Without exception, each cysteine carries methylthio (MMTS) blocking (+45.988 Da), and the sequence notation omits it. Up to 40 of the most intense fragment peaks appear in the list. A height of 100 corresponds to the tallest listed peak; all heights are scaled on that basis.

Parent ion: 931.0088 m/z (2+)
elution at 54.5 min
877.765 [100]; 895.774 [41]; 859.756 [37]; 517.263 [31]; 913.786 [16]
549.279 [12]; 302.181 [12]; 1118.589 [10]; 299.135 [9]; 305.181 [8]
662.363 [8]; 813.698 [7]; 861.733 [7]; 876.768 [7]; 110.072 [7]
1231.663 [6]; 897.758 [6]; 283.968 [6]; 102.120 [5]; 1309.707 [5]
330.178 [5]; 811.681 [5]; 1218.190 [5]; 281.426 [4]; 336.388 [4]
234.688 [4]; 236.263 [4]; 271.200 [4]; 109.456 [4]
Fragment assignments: 305.181 = y3 | 517.263 = y5 | 299.135 = b3 | 549.279 = b5 | 662.363 = b6 | 1118.589 = b10 | 1231.663 = b11 | 110.072 = H immonium
Suggested sequence: (fo)-NGVIHLIDEVLIPDSAK (confidence 25%); alternatively something else (confidence 75%)

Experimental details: Sample species: Mus musculus. Recorded for this sample: strain: C57BL/6; material: pancreas; health: normal; extract: extracellular matrix proteins. enzyme=trypsin. Acquired on Q Exactive HF-X.